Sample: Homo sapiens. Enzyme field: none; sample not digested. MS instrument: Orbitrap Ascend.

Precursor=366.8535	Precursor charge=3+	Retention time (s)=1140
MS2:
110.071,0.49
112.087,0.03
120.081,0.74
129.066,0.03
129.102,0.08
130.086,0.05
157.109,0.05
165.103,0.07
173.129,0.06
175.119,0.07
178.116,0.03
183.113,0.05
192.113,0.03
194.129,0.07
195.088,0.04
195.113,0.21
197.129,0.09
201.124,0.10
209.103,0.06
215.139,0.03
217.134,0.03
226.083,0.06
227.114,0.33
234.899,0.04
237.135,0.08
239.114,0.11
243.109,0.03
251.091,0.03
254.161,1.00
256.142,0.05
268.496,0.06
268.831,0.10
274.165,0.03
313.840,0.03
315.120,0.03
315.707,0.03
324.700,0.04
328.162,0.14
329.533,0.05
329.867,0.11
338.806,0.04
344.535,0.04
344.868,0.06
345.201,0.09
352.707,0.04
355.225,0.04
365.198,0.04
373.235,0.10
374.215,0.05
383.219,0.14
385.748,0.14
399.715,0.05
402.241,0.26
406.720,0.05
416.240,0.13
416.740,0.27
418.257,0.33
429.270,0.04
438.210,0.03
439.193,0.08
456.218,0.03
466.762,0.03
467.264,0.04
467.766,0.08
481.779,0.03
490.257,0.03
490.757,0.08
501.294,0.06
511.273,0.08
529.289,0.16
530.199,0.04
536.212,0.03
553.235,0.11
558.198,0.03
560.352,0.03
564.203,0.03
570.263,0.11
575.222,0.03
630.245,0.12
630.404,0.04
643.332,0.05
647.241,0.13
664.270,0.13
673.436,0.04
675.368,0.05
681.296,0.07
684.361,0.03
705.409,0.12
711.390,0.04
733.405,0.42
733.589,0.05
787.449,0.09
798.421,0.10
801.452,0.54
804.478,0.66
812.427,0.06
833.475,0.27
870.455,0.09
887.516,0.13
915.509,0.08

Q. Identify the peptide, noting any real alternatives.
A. RPFQNQTHA (0.99)

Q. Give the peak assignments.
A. imm H 110.071; imm R-NH3 112.087; imm F 120.081; b3-H2O^2 192.113; y2-H2O 209.103; y2 227.114; b2-NH3 237.135; b2 254.161; b4-H2O^2 256.142; y3 328.162; a3 373.235; b3-H2O 383.219; y4-H2O 438.210; y4-NH3 439.193; y4 456.218; a4 501.294; b4-H2O 511.273; b4 529.289; y5-NH3 553.235; y5 570.263; b5 643.332; y6-NH3 681.296

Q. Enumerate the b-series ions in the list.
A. b2, b4 and b5.

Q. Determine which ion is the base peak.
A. m/z 254.161 is labelled b2, which refers to the first 2 residues (RP), charge 1+.

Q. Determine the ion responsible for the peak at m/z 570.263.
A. The peak at m/z 570.263 is y5: the last 5 residues (NQTHA), charge 1+.

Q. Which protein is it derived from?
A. Mitogen-activated protein kinase 8 (MAPK8, P45983), residues 59 to 67 (other genes whose proteins hold it: 2).